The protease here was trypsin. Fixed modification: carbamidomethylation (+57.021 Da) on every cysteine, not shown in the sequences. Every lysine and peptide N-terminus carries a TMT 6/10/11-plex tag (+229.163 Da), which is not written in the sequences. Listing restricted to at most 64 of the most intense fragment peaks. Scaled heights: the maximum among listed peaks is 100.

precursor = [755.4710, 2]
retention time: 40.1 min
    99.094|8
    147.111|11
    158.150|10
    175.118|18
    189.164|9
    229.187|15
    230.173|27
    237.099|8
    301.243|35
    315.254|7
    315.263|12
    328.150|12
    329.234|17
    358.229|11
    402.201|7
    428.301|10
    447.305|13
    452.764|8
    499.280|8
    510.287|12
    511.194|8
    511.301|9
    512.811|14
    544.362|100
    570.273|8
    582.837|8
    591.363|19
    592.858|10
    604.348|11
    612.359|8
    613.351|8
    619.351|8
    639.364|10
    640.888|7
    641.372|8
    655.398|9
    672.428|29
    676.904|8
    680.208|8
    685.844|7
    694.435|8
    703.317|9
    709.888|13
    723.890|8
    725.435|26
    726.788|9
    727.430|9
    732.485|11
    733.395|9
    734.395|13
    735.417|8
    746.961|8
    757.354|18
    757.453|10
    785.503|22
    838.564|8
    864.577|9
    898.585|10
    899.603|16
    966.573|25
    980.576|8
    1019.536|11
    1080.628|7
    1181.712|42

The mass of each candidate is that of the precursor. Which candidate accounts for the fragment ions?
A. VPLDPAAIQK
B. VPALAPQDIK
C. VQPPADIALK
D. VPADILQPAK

Result: D, VPADILQPAK. Series b and y, matched ions: 3 for A, 3 for B, 3 for C and 11 for D.

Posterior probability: 99%
Assignments:
y2 447.31
y3 544.36
y4 672.43
y5 785.50
y6 898.59
y9 1181.71
y9++ 591.36
b1 329.23
b4 612.36
b5 725.44
b7 966.57
y4-NH3 655.40
y9-NH3++ 582.84
a1 301.24
prec-NH3++ 746.96
internal PADIL 510.29